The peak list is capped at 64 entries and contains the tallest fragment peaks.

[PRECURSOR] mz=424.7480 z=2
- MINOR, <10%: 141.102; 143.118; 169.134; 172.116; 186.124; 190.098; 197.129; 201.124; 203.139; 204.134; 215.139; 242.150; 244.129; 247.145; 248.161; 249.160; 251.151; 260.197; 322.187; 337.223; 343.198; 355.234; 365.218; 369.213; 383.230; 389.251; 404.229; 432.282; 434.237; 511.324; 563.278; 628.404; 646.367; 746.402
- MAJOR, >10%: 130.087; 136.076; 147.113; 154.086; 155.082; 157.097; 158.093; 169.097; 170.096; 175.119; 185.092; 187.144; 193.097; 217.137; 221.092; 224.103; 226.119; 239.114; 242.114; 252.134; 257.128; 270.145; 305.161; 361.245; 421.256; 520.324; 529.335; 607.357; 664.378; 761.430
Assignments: 130.087 is y1-NH3; 136.076 is Y immonium; 147.113 is y1; 193.097 is a2; 221.092 is b2; 252.134 is internal PAT-H2O; 260.197 is y2; 270.145 is internal PAT; 361.245 is y3; 369.213 is internal VPAT; 383.230 is internal PATI; 432.282 is y4; 511.324 is y5-H2O; 529.335 is y5; 628.404 is y6
What it could be:
#1 GYVPATIK 99%
Elemental formula: C40H65N9O11; Precursor mass error: +1.3 ppm; Bonds covered: 6 of 7; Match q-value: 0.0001; Protein: Signal transducer and activator of transcription (STAT6, F6WTW0); Order not shown by the fragments: G1-Y2

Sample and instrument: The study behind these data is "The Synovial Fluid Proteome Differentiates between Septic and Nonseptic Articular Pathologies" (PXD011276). The sample material stems from Equus caballus. Experimental condition: material: synovial fluid; health: healthy; collection: post mortem, abattoir; extract: ProteoMiner low-abundance protein enrichment, on-bead tryptic digest. The digestion used trypsin. Spectrometer: Q Exactive.